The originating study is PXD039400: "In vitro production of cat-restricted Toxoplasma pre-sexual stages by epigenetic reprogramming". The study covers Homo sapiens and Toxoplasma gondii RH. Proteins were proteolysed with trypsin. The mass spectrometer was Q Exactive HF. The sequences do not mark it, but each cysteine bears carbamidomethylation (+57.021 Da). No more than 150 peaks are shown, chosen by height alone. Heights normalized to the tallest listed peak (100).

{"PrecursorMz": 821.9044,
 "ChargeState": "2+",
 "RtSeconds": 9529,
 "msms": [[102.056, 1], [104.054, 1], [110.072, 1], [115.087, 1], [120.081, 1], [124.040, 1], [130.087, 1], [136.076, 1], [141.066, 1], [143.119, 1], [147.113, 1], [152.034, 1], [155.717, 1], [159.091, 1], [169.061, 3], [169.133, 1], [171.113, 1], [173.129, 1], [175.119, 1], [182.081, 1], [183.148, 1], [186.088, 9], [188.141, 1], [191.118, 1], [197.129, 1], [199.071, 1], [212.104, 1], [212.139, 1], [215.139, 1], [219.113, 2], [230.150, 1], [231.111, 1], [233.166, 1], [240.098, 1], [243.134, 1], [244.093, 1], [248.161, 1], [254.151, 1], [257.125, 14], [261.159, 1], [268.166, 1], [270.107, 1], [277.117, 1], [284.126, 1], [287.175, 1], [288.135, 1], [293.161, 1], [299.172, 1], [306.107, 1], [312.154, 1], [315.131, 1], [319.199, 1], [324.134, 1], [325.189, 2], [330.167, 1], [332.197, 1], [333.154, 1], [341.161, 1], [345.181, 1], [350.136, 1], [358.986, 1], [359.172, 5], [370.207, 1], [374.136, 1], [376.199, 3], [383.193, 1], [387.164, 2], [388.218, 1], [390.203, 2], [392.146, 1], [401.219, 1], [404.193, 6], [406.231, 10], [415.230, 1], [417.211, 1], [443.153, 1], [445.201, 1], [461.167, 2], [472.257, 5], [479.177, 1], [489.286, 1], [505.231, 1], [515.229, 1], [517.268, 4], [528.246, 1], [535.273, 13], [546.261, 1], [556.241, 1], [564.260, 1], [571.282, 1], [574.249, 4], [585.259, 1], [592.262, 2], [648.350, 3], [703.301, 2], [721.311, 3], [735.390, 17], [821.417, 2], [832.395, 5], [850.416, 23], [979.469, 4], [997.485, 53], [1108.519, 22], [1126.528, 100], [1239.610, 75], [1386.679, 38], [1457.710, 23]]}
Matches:
1. GQAFIEFDSIESATK	very strong
Modifications: none; Precursor mass error: +3.4 ppm; Share of listed intensity explained: 83%; Backbone bonds with an ion: 12 of 14; Taxon: Toxoplasma gondii; Measured neutral mass: 1641.794 Da; Stretches of unproven order: G1-Q2, S9-I10
Annotated peaks: 102.056 E immonium, 120.081 F immonium, 130.087 y1-NH3, 147.113 y1, 169.061 b2-NH3, 186.088 b2, 191.118 internal AF-CO, 215.139 internal IE-CO, 219.113 internal AF, 230.150 y2-H2O, 233.166 internal FI-CO, 240.098 b3-NH3, 243.134 internal IE, 248.161 y2, 257.125 b3, 261.159 internal FI, 277.117 internal EF, 312.154 internal SIE-H2O, 319.199 y3, 330.167 internal SIE, 332.197 internal AFI, 350.136 internal FDS, 374.136 internal EFD-H2O, 376.199 a4, 387.164 b4-NH3, 388.218 y4-H2O, 390.203 internal FIE, 392.146 internal EFD, 404.193 b4, 406.231 y4, 479.177 internal EFDS, 505.231 internal IEFD, 535.273 y5, 735.390 y7, 850.416 y8, 979.469 y9-H2O, 997.485 y9, 1126.528 y10, 1239.610 y11, 1386.679 y12, 1457.710 y13